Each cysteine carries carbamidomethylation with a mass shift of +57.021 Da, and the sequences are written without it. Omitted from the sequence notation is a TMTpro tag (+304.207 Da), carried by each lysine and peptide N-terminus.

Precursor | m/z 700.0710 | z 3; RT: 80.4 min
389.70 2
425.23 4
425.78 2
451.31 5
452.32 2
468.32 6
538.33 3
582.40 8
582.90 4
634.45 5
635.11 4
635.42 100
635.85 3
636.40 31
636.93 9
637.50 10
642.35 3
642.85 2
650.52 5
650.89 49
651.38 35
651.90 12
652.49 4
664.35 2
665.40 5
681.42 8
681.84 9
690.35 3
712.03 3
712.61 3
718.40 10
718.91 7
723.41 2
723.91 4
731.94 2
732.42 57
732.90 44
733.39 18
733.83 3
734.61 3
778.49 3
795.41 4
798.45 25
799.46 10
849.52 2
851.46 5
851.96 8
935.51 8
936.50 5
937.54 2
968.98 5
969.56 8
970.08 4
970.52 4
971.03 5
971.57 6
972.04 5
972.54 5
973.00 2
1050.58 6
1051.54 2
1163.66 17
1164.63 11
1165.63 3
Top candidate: VNFLASNIHYPSK
Match probability: 0.99
Formula: C85[13C]14H154N20[15N]4O25 | Theoretical neutral mass: 2097.1868 Da | Precursor neutral mass: 2097.191 Da
Peak assignments:
ion	m/z
y1	451.31
y1 iso1	452.32
y2	538.33
y3	635.42
b9 2+	650.89
b3	665.40
b10 2+	732.42
b4	778.49
y4	798.45
y4 iso1	799.46
b5	849.52
y5	935.51
b7	1050.58
b7 iso1	1051.54
b8	1163.66
b8 iso1	1164.63

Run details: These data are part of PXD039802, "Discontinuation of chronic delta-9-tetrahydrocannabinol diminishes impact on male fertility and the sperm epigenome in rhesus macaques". Organism of origin: Macaca mulatta. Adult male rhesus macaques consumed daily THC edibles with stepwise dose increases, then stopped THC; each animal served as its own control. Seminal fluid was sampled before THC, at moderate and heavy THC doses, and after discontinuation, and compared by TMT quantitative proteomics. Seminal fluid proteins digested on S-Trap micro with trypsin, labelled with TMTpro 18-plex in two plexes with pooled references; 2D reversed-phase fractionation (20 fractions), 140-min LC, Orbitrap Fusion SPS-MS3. Sample conditions: run type: fraction series; material: seminal fluid; mixed conditions: pre-THC, moderate THC, heavy THC and post-discontinuation samples plus pooled reference. Digestion was done with trypsin. Instrument | Orbitrap Fusion. Low-resolution MS/MS; allow 0.5 m/z on fragment masses.